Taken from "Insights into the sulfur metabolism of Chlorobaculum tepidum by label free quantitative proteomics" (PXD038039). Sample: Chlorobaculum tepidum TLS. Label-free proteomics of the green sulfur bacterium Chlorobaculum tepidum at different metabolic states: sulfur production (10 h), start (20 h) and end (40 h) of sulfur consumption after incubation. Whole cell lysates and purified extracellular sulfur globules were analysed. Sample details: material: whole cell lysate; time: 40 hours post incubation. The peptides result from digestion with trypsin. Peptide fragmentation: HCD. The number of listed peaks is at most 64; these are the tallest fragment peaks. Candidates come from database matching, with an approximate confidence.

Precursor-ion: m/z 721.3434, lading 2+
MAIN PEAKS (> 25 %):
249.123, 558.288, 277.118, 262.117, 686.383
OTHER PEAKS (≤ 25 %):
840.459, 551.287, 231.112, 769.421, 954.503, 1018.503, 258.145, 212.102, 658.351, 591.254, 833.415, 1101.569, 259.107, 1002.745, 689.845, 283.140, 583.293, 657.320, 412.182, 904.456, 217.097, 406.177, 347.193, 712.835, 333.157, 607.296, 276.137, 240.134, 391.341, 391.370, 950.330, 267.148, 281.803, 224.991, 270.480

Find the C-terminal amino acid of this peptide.
K (lysine).

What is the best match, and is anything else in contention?
* EFFNAM[Oxidation]KPNAEK (99%)

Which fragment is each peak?
* 212.102 = PN internal
* 249.123 = a(2)+
* 258.145 = y(2)-H2O+
* 259.107 = b(2)-H2O+
* 262.117 = FN internal
* 276.137 = M[Oxidation]K internal
* 277.118 = b(2)+
* 283.140 = PNA internal
* 333.157 = FNA internal
* 347.193 = y(3)+
* 406.177 = b(3)-H2O+
* 412.182 = PNAE internal
* 551.287 = y(10)-CH4SO++
* 558.288 = y(5)+
* 583.293 = y(10)++
* 591.254 = b(5)-H2O+
* 686.383 = y(6)+
* 712.835 = prec-NH3++
* 769.421 = y(7)-CH4SO+
* 833.415 = y(7)+
* 840.459 = y(8)-CH4SO+
* 904.456 = y(8)+
* 954.503 = y(9)-CH4SO+
* 1018.503 = y(9)+
* 1101.569 = y(10)-CH4SO+